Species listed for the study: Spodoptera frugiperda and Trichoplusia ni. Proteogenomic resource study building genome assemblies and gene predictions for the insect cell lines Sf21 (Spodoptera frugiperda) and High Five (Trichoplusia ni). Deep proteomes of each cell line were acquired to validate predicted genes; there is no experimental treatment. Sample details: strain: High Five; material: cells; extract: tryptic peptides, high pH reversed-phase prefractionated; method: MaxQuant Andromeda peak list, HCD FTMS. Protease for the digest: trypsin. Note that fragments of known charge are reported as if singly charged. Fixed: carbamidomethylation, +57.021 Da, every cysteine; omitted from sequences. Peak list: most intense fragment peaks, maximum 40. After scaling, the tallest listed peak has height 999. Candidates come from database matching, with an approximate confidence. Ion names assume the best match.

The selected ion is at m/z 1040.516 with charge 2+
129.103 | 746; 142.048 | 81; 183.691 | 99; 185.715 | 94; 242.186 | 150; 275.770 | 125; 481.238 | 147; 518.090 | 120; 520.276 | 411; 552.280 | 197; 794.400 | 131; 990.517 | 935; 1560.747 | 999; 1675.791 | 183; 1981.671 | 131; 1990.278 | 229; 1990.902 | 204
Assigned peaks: 481.238 y4; 552.280 y5 +A; 794.400 y7 +EL; 990.517 y9 +PV; 1560.747 y14; 1675.791 y15 +D; 242.186 b2 +LK; 520.276 b4 +YD; 129.103 y1-H2O
Proposed peptide: LKYDPEENTPVELAGNYK
Assignment confidence: 90%
Modified residues: none | Elemental formula: C93H142N22O32 | Intensity explained: 78% | Bond coverage: 7 of 17 | Protein match: Tetratricopeptide repeat protein 4-like (LOC113494185, A0A7E5VIU9) | Protein's organism: Trichoplusia ni | Measured neutral mass: 2079.017 Da